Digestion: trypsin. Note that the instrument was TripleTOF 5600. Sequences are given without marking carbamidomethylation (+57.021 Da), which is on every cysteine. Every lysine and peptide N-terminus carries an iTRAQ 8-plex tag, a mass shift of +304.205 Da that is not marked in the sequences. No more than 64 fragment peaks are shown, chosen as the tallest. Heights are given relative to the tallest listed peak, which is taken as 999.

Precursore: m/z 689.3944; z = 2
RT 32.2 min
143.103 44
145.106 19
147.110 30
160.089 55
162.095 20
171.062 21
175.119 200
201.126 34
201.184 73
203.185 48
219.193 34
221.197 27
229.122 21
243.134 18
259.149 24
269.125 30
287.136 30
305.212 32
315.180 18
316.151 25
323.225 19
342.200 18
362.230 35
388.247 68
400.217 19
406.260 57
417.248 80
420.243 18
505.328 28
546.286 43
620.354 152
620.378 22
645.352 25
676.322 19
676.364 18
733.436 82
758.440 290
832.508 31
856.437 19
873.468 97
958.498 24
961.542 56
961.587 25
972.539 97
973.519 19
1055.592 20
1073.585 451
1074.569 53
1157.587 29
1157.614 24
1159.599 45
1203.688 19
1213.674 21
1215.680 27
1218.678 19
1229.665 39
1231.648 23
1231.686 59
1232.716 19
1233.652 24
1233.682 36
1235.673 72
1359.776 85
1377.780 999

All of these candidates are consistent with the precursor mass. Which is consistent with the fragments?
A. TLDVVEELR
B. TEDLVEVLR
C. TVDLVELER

Result: C, TVDLVELER. b and y ions with a match: 10 for A, 4 for B and 14 for C.

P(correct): 99%
Peak annotations:
- y1, 175.119
- y2-NH3, 287.136
- intact tag, 305.212
- LVE internal, 342.200
- y3-NH3, 400.217
- b1, 406.260
- y3, 417.248
- b2, 505.328
- y4, 546.286
- b3, 620.354
- y5, 645.352
- b4, 733.436
- y6, 758.440
- b5, 832.508
- y7-NH3, 856.437
- y7, 873.468
- b6, 961.542
- y8, 972.539
- b8, 1203.688
- precursor, 1377.780